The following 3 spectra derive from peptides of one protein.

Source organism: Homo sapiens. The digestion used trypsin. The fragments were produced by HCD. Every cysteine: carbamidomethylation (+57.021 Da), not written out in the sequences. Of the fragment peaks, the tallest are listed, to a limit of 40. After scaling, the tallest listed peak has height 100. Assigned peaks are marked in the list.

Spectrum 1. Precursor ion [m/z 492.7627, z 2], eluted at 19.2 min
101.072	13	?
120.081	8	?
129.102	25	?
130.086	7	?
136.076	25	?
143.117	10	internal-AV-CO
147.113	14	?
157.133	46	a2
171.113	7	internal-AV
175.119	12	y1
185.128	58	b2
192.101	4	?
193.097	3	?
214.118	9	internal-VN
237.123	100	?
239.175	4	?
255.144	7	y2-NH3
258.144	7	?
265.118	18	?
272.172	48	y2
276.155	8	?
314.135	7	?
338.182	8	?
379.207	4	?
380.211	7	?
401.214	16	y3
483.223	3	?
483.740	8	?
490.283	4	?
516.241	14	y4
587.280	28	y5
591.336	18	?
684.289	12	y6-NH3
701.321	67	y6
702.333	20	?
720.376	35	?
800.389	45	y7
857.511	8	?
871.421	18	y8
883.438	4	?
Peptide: LAVNADEPR, 90%

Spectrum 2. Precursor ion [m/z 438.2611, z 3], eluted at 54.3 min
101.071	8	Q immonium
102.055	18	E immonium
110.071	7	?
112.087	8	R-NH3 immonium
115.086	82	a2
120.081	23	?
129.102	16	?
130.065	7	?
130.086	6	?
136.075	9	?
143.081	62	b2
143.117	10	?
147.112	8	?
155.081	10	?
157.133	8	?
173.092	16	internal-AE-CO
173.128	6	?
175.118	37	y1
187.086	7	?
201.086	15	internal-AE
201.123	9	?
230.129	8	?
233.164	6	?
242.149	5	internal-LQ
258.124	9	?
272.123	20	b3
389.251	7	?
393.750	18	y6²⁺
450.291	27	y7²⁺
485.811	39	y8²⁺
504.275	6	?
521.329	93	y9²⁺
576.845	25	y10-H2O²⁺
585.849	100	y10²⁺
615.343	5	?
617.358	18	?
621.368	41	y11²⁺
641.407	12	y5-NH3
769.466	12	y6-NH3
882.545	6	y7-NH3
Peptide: AAEAALQTLLRR, 99%

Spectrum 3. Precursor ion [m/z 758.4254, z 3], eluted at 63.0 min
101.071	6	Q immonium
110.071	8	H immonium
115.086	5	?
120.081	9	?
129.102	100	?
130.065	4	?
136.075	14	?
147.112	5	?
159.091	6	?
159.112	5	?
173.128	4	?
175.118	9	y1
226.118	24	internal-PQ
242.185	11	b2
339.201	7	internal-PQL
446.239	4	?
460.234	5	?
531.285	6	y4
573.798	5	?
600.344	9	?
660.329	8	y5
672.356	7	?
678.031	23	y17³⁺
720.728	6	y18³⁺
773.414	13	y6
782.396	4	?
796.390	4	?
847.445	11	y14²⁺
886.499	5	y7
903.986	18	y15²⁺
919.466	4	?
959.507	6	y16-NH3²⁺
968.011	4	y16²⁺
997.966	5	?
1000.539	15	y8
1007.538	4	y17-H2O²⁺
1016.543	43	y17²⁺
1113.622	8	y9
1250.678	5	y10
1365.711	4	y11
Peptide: LKPQLSLQDHLNILEENIR, 99%

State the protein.
Maestro heat-like repeat-containing protein family member 2B (MROH2B, Q7Z745).